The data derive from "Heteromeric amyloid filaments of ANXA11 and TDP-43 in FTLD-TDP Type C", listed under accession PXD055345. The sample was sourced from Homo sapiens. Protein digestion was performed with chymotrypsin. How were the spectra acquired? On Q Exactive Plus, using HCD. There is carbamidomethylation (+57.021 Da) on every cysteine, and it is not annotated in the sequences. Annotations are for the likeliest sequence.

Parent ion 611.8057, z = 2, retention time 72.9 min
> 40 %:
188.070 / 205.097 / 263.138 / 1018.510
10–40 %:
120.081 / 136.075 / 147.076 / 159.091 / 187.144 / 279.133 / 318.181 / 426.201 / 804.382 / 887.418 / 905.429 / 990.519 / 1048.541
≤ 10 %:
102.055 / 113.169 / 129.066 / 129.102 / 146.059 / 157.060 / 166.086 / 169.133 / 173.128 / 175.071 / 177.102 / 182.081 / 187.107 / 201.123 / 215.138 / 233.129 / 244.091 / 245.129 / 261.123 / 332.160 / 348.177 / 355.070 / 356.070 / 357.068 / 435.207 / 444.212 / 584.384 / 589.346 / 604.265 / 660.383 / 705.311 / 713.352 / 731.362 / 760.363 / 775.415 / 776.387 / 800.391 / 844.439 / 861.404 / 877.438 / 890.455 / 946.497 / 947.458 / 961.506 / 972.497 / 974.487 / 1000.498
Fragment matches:
y1 +W 205.097
y2 +L 318.181
y8 961.506
y9 +S 1048.541
b2 +SS 175.071
b6 604.265
b7 +T 705.311
b8 +V 804.382
b9 +T 905.429
b10 +L 1018.510
b2-H2O 157.060
b3-H2O 244.091
b9-H2O 887.418
b9-H2O++ 444.212
b10-H2O 1000.498
a2 147.076
a8 776.387
a9 877.438
a10 990.519
W immonium 159.091
Leading candidate: SSSADRTVTLW - 0.99
Molecular formula: C52H83N15O19
Theoretical neutral mass: 1221.5990 Da
Intensity explained: 44%
Backbone bonds with an ion: 7 of 10
Protein: WD repeat-containing protein 47 (WDR47, O94967)
Species: Homo sapiens
Measured neutral mass: 1221.597 Da
Residues the ladder does not order: A4-R6